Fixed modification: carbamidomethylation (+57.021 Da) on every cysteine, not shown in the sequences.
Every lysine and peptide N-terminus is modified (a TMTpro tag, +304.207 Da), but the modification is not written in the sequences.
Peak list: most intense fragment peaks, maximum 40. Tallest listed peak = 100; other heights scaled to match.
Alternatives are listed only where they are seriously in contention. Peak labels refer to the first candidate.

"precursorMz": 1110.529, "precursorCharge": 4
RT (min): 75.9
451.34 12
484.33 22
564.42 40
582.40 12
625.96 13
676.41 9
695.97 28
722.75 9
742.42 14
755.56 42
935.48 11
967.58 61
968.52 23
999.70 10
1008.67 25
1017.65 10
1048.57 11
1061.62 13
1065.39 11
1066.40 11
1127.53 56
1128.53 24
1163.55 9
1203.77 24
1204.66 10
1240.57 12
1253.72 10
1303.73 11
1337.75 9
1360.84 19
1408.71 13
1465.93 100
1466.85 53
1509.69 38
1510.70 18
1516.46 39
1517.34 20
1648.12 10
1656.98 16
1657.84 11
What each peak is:
- 1465.93: y23²⁺
- 967.58: y5
- 1127.53: y6
- 755.56: b13²⁺
- 564.42: y2-H2O or y6²⁺
- 1516.46: y24²⁺
- 1509.69: b13
- 1008.67: b18-H2O²⁺
- 1203.77: y18²⁺
- 1128.53: y6 iso1
- 968.52: y5 iso1
- 484.33: y5²⁺
- 1360.84: y21²⁺
- 1510.70: b13 iso1
- 1656.98: b30²⁺
- 742.42: y3
- 1408.71: b12
- 625.96: b10²⁺
- 1240.57: y7
- 451.34: y1
- 582.40: y2
- 1048.57: b8
- 935.48: b7
- 1303.73: y20²⁺
- 1017.65: b18²⁺
- 1163.55: b9
- 1337.75: b11 or b24-H2O²⁺
- 676.41: b4
ID: VGSQGSDLDSSATPINTVDVNNESSSEGFICPQCMK
Probability correct: 90%
Competing matches: none in contention
Mods: only the fixed ones; Theoretical neutral mass: 4438.0860 Da; Matched intensity: 78%; Bonds covered: 16 of 35; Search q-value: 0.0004; Source protein: Early endosome antigen 1 (EEA1, Q15075); Organism: Homo sapiens; Measured neutral mass: 4438.087 Da; Order taken from the database: V1-Q4, G5-D7, S11-A12, P14-I15, T17-V18, D19-F29, P32-Q33

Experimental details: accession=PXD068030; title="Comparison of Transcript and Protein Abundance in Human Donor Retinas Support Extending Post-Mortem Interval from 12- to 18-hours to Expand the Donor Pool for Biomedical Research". Sampled organism(s): Homo sapiens. Sample details: material: retina (macular punch inferior to fovea); mixed in multiplex: post-mortem interval 12 h and 18 h, 7 donors; fraction: high pH fraction 22% acetonitrile. Proteolysis: trypsin. Peptides were fragmented with CID and the spectra were recorded on Orbitrap Eclipse. Fragments were measured at unit resolution, so match them within 0.5 m/z.